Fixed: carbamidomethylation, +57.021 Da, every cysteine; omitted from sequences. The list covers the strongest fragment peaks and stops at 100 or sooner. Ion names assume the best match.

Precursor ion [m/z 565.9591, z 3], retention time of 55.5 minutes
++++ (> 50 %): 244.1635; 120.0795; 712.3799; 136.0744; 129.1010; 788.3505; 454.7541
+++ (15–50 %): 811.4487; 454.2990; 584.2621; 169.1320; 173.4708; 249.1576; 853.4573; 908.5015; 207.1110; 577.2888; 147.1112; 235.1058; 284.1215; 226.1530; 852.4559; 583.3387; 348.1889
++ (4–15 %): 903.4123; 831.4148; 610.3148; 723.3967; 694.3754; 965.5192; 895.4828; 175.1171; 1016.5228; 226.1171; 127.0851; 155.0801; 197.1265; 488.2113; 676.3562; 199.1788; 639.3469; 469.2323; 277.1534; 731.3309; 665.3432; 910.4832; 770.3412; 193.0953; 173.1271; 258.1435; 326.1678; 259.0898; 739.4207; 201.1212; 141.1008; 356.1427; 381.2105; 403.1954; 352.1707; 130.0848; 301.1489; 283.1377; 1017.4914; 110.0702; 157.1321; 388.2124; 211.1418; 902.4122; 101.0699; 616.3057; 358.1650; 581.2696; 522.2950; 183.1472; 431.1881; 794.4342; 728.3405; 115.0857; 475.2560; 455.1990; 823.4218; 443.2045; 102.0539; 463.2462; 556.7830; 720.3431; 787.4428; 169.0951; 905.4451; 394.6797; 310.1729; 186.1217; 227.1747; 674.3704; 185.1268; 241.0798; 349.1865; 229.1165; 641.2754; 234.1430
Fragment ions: y1 +K (147.11); y2 +P (244.16); y4 +PL (454.30); y5 +E (583.34); y6 +E (712.38); y7 +V (811.45); y8 +P (908.50); y8(2+) (454.75); y9 +G (965.52); b3 +GDK (301.15); b5 +PA (469.23); b6 +D (584.26); b7 +F (731.33); b8 +G (788.35); b8(2+) (394.68); b9(2+) +P (443.20); y1-18 (129.10); y1-17 (130.08); y2-18 (226.15); y6-18 (694.38); b3-18 (283.14); b3-17 (284.12); b5-18(2+) (226.12); b8-18 (770.34); internal GP-28 (127.09); internal PA-28 (141.10); internal GP (155.08); internal PA (169.10); internal PV-28 (169.13); internal PL-28 (183.15); internal PV (197.13); internal VE-28 (201.12); internal PL (211.14); internal VE (229.12); internal EE-18 (241.08); internal EE (259.09); internal PVE (326.17); internal EEP (356.14); internal PADF (431.19); internal PADFG (488.21); internal PVEEPL (665.34); imm(E) (102.05); imm(F) (120.08)
Likeliest peptide: GDKPADFGPVEEPLPK
Confidence in the match: 98%
Modified residues: none
Calculated mass: 1694.8516 Da
Explained intensity: 59%
Cleavages seen: 11 of 15
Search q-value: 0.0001
Precursor neutral mass: 1694.855 Da
Likely also present: YATALFSAASK/2 at m/z 565.30, with y2 (234.14); b2 (235.11); y5 (463.25); y6 (610.31); y7 (723.40); y8 (794.43); y9 (895.48)

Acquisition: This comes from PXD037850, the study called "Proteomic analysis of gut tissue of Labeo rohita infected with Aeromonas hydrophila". The sample originates from Labeo rohita. The sample: material: intestine tissue; treatment: vehicle (PBS injection); time: 48 hours post infection. The proteins had been digested by trypsin. Instrument: Orbitrap Fusion; fragmentation: HCD.